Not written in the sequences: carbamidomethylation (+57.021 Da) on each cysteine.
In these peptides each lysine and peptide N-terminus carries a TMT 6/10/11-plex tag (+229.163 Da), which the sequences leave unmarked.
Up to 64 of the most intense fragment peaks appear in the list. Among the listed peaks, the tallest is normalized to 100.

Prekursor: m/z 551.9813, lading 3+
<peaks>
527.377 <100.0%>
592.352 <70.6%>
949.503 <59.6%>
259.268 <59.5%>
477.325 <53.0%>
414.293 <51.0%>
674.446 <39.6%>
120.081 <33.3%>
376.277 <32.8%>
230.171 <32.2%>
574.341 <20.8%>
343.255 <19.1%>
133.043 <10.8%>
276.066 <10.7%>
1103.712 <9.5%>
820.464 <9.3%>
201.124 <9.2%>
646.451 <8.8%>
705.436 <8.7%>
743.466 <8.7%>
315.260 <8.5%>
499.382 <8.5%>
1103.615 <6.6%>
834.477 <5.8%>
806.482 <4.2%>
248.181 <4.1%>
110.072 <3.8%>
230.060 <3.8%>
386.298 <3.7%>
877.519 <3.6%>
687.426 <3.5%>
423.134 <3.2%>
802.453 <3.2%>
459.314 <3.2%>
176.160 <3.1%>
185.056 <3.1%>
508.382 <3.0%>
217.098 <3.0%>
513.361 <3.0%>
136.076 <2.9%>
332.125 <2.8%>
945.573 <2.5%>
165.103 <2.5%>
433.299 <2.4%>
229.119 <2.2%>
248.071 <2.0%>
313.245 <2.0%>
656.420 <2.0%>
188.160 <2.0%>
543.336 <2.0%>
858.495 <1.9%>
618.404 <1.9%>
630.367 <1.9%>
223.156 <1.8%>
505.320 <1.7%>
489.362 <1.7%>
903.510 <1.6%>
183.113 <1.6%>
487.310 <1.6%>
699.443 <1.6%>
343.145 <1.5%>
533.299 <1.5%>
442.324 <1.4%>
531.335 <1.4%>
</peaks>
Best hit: IALFCDIDTK (prob. 99%)
Modified residues: only the fixed ones; Mass error: +0.5 ppm; Matched intensity: 80%; Backbone bonds with an ion: 9 of 9; From protein: CTP synthase (pyrG, P13242); Protein's organism: Bacillus subtilis
Ion assignments:
<peaks>
527.377 <100.0%> <b3>
592.352 <70.6%> <y3>
949.503 <59.6%> <b6>
259.268 <59.5%> <?>
477.325 <53.0%> <y2>
414.293 <51.0%> <b2>
674.446 <39.6%> <b4>
120.081 <33.3%> <Imm-F>
376.277 <32.8%> <y1>
230.171 <32.2%> <cleaved tag>
574.341 <20.8%> <y3-H2O>
343.255 <19.1%> <b1>
133.043 <10.8%> <Imm-C(cam)>
276.066 <10.7%> <int(CD)>
1103.712 <9.5%> <?>
820.464 <9.3%> <y5>
201.124 <9.2%> <int(DI-CO)>
646.451 <8.8%> <a4>
705.436 <8.7%> <y4>
743.466 <8.7%> <?>
315.260 <8.5%> <a1>
499.382 <8.5%> <a3>
1103.615 <6.6%> <?>
834.477 <5.8%> <b5>
806.482 <4.2%> <a5>
248.181 <4.1%> <?>
110.072 <3.8%> <?>
230.060 <3.8%> <?>
386.298 <3.7%> <a2>
877.519 <3.6%> <?>
687.426 <3.5%> <y4-H2O>
423.134 <3.2%> <int(FCD)>
802.453 <3.2%> <y5-H2O>
459.314 <3.2%> <y2-H2O>
176.160 <3.1%> <?>
185.056 <3.1%> <?>
508.382 <3.0%> <?>
217.098 <3.0%> <?>
513.361 <3.0%> <?>
136.076 <2.9%> <?>
332.125 <2.8%> <?>
945.573 <2.5%> <?>
165.103 <2.5%> <?>
433.299 <2.4%> <?>
229.119 <2.2%> <int(DI)>
248.071 <2.0%> <int(CD-CO)>
313.245 <2.0%> <?>
656.420 <2.0%> <?>
188.160 <2.0%> <?>
543.336 <2.0%> <?>
858.495 <1.9%> <?>
618.404 <1.9%> <?>
630.367 <1.9%> <?>
223.156 <1.8%> <?>
505.320 <1.7%> <?>
489.362 <1.7%> <?>
903.510 <1.6%> <?>
183.113 <1.6%> <?>
487.310 <1.6%> <?>
699.443 <1.6%> <?>
343.145 <1.5%> <?>
533.299 <1.5%> <?>
442.324 <1.4%> <?>
531.335 <1.4%> <?>
</peaks>

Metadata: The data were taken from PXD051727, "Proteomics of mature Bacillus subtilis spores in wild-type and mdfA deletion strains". The material is from Bacillus subtilis PY79. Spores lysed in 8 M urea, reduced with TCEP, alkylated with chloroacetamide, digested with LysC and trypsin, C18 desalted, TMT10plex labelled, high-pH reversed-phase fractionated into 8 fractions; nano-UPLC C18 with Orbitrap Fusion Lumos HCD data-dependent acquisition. The sample: strain: PY79; material: mature spores; extract: high pH reversed-phase peptide fraction; fraction: 5. Protein digestion was performed with trypsin.